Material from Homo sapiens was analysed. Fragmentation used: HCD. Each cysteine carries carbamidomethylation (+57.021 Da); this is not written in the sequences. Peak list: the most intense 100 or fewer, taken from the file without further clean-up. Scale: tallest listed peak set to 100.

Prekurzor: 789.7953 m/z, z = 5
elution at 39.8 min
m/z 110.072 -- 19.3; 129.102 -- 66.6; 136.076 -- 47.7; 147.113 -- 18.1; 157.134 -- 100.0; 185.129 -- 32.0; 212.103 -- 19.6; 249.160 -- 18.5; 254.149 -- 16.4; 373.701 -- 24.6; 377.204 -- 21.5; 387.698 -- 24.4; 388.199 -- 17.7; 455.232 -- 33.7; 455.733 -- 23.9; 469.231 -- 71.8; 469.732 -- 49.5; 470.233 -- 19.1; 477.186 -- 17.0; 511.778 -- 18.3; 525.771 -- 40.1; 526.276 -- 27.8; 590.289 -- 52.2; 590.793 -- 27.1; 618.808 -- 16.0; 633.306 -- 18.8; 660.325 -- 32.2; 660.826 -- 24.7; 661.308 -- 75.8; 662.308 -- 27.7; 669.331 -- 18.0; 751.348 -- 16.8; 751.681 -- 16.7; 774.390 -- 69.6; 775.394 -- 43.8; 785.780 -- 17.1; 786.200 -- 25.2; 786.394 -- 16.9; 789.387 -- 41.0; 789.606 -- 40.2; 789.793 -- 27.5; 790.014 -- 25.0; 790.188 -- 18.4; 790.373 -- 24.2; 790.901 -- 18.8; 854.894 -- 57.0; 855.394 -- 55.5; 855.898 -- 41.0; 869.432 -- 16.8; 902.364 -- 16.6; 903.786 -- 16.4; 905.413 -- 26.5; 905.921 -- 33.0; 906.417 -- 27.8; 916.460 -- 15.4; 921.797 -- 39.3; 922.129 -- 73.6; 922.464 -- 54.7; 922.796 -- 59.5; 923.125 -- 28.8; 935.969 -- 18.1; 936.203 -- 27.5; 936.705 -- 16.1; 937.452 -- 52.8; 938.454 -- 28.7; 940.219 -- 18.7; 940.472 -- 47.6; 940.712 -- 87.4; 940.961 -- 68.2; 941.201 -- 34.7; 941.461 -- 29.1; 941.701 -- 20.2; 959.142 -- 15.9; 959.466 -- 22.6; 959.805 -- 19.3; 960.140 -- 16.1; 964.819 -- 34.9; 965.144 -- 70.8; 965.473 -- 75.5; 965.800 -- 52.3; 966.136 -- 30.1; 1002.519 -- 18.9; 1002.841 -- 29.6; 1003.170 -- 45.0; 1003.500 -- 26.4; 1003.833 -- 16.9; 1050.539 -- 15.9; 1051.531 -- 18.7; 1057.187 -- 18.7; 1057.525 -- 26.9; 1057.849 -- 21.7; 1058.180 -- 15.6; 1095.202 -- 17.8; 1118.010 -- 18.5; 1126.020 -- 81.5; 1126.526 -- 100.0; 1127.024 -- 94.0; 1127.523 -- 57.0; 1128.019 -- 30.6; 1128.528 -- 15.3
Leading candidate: ALSDHHIYLEGTLLKPNMVTPGHACTQKFSHEEIA
Estimated confidence: 90%
Mods: only the fixed ones
Molecular formula: C174H270N48O53S2
Mass error: +1.3 ppm
Intensity explained: 31%
Bonds covered: 8 of 34
From protein: Fructose-bisphosphate aldolase A (ALDOA, P04075)
Organism: Homo sapiens
Residues the ladder does not order: A1-L2, S3-H6, L13-A35
Annotated peaks: {"903.786": "y24^3", "185.129": "b2", "661.308": "b6", "774.390": "b7", "387.698": "b7^2", "937.452": "b8", "469.231": "b8^2", "1050.539": "b9", "525.771": "b9^2", "590.289": "b10^2", "618.808": "b11^2", "669.331": "b12^2", "254.149": "b3-18", "660.325": "b12-18^2", "157.134": "a2", "786.200": "prec-18^5", "786.394": "prec-17^5", "789.793": "prec^5", "477.186": "int(SDHH)", "110.072": "immonium H", "136.076": "immonium Y", "388.199": "b7^2 M+1", "469.732": "b8^2 M+1", "470.233": "b8^2 M+2", "526.276": "b9^2 M+1", "590.793": "b10^2 M+1", "660.826": "b12-18^2 M+1", "662.308": "b6 M+1", "775.394": "b7 M+1", "938.454": "b8 M+1"}